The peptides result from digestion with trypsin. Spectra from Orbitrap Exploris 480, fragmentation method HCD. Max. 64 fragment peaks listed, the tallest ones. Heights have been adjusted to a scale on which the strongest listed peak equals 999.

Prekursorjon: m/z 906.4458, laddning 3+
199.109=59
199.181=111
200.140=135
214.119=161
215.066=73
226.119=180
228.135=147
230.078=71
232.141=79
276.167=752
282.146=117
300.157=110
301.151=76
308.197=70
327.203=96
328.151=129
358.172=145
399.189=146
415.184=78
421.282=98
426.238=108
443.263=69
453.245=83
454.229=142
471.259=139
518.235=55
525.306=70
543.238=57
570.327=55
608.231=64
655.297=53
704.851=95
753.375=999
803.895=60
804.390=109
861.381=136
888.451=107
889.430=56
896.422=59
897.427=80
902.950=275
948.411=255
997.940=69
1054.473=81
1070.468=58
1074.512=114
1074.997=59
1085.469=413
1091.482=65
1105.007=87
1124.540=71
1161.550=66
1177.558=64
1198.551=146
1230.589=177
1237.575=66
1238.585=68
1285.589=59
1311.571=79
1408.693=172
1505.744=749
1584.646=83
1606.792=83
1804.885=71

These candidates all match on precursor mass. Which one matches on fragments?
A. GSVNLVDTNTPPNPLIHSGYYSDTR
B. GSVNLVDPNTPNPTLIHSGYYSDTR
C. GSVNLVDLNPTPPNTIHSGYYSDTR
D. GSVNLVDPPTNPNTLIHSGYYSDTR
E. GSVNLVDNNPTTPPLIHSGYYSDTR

The answer is E.

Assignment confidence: very strong
Annotation: {"199.109": "int(PT)", "200.140": "int(NL-CO)", "214.119": "int(VN)", "226.119": "b3-H2O", "228.135": "int(NL)", "230.078": "int(DN)", "276.167": "y2", "282.146": "int(PTT-H2O)", "300.157": "int(PTT)", "301.151": "int(SVN)", "308.197": "int(PPL)", "327.203": "int(VNL)", "358.172": "b4", "421.282": "int(PPLI)", "443.263": "a5", "453.245": "b5-H2O", "454.229": "b5-NH3", "471.259": "b5", "543.238": "y9^2", "570.327": "b6", "704.851": "y12^2", "753.375": "y13^2", "803.895": "y14^2", "804.390": "y14^2 iso1", "861.381": "y7", "896.422": "b9-NH3", "902.950": "y16^2", "948.411": "y8", "1074.512": "y19^2", "1085.469": "y9", "1198.551": "y10", "1408.693": "y12", "1505.744": "y13", "1606.792": "y14", "1804.885": "y16"}